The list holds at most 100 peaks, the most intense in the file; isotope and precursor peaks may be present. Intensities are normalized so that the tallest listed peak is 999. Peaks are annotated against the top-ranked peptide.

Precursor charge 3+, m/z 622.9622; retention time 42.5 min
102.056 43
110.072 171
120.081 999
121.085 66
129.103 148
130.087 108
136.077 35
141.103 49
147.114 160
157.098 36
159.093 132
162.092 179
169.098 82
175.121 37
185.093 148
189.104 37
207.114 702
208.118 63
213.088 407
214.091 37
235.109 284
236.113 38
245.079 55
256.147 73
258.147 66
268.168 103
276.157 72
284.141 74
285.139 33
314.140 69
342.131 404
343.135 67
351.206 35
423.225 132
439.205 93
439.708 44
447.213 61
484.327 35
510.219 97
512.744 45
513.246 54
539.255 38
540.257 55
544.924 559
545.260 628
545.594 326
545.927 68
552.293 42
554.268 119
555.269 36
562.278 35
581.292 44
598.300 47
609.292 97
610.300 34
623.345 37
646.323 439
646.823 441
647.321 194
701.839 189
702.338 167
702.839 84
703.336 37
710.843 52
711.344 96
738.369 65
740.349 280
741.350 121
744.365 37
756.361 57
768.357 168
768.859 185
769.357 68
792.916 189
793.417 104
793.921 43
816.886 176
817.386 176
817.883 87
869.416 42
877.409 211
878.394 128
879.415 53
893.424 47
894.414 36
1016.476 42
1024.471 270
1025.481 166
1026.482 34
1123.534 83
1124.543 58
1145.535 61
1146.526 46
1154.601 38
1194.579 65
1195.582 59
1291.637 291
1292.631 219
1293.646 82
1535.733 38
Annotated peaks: 147.114 y1 | 276.157 y2 | 423.225 y3 | 554.268 y4 | 740.349 y5 | 877.409 y6 | 439.205 y6^2 | 1024.471 y7 | 512.744 y7^2 | 562.278 y8^2 | 1194.579 y9 | 1291.637 y10 | 646.323 y10^2 | 710.843 y11^2 | 768.357 y12^2 | 816.886 y13^2 | 544.924 y13^3 | 235.109 b2 | 129.103 y1-H2O | 130.087 y1-NH3 | 258.147 y2-H2O | 701.839 y11-H2O^2 | 207.114 a2 | 141.103 internal PA-CO | 157.098 internal SP-CO | 169.098 internal PA | 185.093 internal SP | 213.088 internal PD | 245.079 internal DE | 268.168 internal PAV | 285.139 internal FH | 342.131 internal PDE | 510.219 internal PDEPA | 552.293 internal PAVFH | 609.292 internal PDEPAV | 102.056 immonium E | 110.072 immonium H | 120.081 immonium F | 159.093 immonium W | 121.085 immonium F isotope | 208.118 a2 isotope | 214.091 internal PD isotope | 236.113 b2 isotope | 343.135 internal PDE isotope | 439.708 y6^2 isotope | 513.246 y7^2 isotope | 545.260 y13^3 isotope | 545.594 y13^3 2nd isotope | 545.927 y13^3 3rd isotope | 555.269 y4 isotope | 610.300 internal PDEPAV isotope | 646.823 y10^2 isotope | 647.321 y10^2 2nd isotope | 702.338 y11-H2O^2 isotope | 702.839 y11-H2O^2 2nd isotope | 703.336 y11-H2O^2 3rd isotope | 741.350 y5 isotope | 768.859 y12^2 isotope | 769.357 y12^2 2nd isotope | 817.386 y13^2 isotope | 817.883 y13^2 2nd isotope | 1025.481 y7 isotope | 1026.482 y7 2nd isotope | 1195.582 y9 isotope | 1292.631 y10 isotope
Suggested sequence: FSPDEPAVFHWMFEK - 99%
PTMs: none; Formula: C90H119N19O23S; Error: +10.7 ppm; Bonds covered: 13 of 14; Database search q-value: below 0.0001; Protein: Alpha-1,4 glucan phosphorylase (C3Y92_18205, A0A4P6HP61); Residues: 737-751

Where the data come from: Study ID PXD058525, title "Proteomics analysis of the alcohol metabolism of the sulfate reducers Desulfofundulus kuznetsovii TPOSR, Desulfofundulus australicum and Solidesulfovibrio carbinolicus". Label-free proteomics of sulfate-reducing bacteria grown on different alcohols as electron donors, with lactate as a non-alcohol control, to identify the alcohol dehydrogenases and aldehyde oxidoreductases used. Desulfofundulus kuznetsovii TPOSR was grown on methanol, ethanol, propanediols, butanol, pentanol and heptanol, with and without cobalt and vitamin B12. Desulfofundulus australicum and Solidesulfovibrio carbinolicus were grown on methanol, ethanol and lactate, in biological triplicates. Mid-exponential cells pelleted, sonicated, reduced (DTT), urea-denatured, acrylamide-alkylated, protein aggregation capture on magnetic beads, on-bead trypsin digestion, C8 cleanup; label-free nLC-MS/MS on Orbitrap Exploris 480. The sample: material: cells; genotype: wild type; treatment: electron donor: methanol; dose: 20 mM; medium: sulfate basal medium with cobalt and vitamin B12; time: mid-exponential phase. The sample was digested using trypsin. For these measurements the instrument was Orbitrap Exploris 480 and fragmentation was done by HCD.